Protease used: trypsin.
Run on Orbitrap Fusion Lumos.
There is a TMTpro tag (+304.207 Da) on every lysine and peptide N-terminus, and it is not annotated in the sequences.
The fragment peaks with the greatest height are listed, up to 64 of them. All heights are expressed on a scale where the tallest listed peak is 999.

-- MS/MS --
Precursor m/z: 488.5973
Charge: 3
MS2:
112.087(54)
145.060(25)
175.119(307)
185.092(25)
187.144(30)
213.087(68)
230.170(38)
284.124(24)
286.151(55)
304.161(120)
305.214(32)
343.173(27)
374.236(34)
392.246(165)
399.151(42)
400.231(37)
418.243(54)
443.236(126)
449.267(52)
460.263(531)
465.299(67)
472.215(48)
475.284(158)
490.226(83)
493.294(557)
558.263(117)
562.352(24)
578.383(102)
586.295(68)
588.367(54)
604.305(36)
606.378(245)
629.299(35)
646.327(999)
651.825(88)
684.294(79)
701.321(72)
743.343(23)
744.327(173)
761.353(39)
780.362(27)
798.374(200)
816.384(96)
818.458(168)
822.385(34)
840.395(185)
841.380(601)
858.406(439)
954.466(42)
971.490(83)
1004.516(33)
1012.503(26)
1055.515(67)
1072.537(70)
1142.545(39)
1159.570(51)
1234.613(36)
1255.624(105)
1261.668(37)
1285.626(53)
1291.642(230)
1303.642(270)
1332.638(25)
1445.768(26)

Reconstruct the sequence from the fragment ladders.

The uncharged mass of the precursor at m/z 488.5973 (3+) is 1462.770 Da.

The y series is read from the C-terminus and starts from water plus a proton (19.018):
y1 175.119: +156.101 = R
y2 304.161: +129.042 = E
y3 460.263: +156.102 = R
y(n) 646.327: +186.064 = a gap that may be W, or A + D, or E + G (this step gives no order)
y(n) 761.353: +115.026 = D
y(n) 858.406: +97.053 = P
y(n) 971.490: +113.084 = L/I
y(n) 1072.537: +101.047 = T
Last y ion to whole peptide (MH+): 391.24 = S with the terminal +304.21

b ladder (N-terminus first), start = proton (1.007):
b1 392.246: +391.239 = S with the terminal +304.21
b2 493.294: +101.048 = T
b3 606.378: +113.084 = L/I
b5 818.458: +212.080 = a gap that may be D + P (this step gives no order)
b7 1004.516: +186.058 = a gap that may be A + D, or E + G (this step gives no order)
From: last b ion; to: whole peptide (MH+ - H2O); difference: 441.25 = a gap, left open

Partial sequence: STLPD[186.058]RER. Any L could be I.

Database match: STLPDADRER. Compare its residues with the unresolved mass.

186.058: AD, 186.064 by calculation
Its calculated mass is 1462.770 Da, and the precursor gives 1462.770.

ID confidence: 0.99
Fragment assignments:
R-NH3 immonium 112.087
y1 175.119
internal-PD-CO 185.092
internal-PD 213.087
internal-PDA 284.124
y2-H2O 286.151
y2 304.161
tag ion 305.214
internal-ADR 343.173
b1 392.246
internal-PDAD 399.151
y3-NH3 443.236
y3 460.263
a2 465.299
internal-ADRE 472.215
b2-H2O 475.284
b2 493.294
y4-NH3 558.263
a3 578.383
b3-H2O 588.367
b3 606.378
y5-NH3 629.299
y5 646.327
internal-PDADRE 684.294
y6-H2O 743.343
y6-NH3 744.327
y6 761.353
b5 818.458
y7-H2O 840.395
y7-NH3 841.380
y7 858.406
y8-NH3 954.466
y8 971.490
b7 1004.516
y9-NH3 1055.515
y9 1072.537